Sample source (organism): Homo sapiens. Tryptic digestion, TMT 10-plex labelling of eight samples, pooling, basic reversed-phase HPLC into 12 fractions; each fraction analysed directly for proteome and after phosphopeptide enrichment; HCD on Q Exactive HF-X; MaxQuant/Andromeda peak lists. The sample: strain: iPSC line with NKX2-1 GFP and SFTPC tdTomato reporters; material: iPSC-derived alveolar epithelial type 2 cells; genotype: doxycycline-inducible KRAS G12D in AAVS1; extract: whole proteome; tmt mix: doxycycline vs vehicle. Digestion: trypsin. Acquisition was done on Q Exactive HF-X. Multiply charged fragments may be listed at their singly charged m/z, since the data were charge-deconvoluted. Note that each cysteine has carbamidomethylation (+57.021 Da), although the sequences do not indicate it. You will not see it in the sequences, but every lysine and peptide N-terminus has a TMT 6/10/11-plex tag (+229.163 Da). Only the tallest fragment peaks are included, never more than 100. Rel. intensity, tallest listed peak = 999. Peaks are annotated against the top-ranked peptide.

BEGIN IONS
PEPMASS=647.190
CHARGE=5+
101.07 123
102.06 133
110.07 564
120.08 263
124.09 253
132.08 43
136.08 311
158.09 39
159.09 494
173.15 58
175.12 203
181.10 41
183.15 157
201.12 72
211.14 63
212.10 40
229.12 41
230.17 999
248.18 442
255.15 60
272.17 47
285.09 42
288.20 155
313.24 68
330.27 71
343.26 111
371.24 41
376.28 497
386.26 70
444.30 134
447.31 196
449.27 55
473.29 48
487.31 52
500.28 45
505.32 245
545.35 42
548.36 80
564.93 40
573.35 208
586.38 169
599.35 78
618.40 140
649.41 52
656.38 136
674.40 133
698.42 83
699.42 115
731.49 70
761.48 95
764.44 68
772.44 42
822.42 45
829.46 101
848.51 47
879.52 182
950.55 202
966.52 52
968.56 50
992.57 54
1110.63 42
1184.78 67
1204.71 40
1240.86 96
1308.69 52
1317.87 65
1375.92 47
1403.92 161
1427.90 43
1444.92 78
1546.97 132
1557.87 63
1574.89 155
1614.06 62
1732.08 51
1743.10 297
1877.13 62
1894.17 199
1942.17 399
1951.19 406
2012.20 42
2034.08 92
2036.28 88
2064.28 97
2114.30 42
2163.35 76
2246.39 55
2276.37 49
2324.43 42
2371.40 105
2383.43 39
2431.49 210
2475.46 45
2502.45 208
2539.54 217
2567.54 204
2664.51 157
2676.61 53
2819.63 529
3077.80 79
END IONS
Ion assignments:
- tag ion, 230.17
- y(1), 376.28
- y(2), 505.32
- b(3), 573.35
- y(3), 618.40
- b(4)-H2O, 656.38
- b(2), 444.30
- b(4), 674.40
- imm(E), 102.06
- imm(Q), 101.07
- b(1), 343.26
- y(8), 1444.92
- y(4), 731.49
- y(2)-H2O, 487.31
- y(8)-NH3, 1427.90
- a(3), 545.35
- y(12)-NH3, 2114.30
Best hit: LTETQGELKDLTQKVELLEK [fairly confident, 90%]
Modifications: only the fixed ones | Calculated monoisotopic mass: 3230.9149 Da | Bond coverage: 9 of 19